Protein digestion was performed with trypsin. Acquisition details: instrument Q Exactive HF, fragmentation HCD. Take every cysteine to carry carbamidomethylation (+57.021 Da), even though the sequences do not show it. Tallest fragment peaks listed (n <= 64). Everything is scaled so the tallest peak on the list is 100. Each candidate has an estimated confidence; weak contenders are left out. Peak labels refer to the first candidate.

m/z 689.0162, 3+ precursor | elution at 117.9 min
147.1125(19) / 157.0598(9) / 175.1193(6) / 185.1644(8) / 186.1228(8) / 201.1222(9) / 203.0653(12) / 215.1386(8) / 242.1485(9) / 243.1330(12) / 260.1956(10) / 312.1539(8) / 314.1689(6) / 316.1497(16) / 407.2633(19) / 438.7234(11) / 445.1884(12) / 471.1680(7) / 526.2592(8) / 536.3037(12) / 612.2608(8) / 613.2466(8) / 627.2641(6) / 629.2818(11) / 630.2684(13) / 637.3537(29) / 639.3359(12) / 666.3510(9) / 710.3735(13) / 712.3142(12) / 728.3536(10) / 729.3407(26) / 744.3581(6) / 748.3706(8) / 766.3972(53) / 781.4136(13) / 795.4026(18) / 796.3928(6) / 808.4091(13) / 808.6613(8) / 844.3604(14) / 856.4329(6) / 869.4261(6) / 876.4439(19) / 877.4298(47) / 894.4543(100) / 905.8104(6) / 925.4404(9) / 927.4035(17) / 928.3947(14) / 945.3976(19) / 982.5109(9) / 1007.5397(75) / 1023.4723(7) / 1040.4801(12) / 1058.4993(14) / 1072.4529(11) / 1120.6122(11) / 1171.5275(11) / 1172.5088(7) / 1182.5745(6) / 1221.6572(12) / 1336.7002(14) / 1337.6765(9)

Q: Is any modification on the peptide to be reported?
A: No, nothing to report.

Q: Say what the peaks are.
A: 147.1125 -> y1, 203.0653 -> b2, 215.1386 -> TL internal, 242.1485 -> IQ internal, 243.1330 -> LE internal, 260.1956 -> y2, 314.1689 -> LEA internal, 316.1497 -> b3, 407.2633 -> y3, 438.7234 -> y7-H2O^2, 445.1884 -> b4, 536.3037 -> y4, 612.2608 -> b6-H2O, 613.2466 -> b6-NH3, 630.2684 -> b6, 637.3537 -> y5, 712.3142 -> b7-NH3, 729.3407 -> b7, 766.3972 -> y6, 844.3604 -> b8, 876.4439 -> y7-H2O, 877.4298 -> y7-NH3, 894.4543 -> y7, 927.4035 -> b9-H2O, 928.3947 -> b9-NH3, 945.3976 -> b9, 1007.5397 -> y8, 1040.4801 -> b10-H2O, 1058.4993 -> b10, 1120.6122 -> y9, 1221.6572 -> y10, 1336.7002 -> y11

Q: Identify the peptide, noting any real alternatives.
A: SDLEANVDTLIQETEFLK [99%]

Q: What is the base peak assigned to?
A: m/z 894.4543 is identified as y7, representing the last 7 residues (QETEFLK), charge 1+.

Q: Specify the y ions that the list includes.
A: y1, y2, y3, y4, y5, y6, y7, y8, y9, y10 and y11.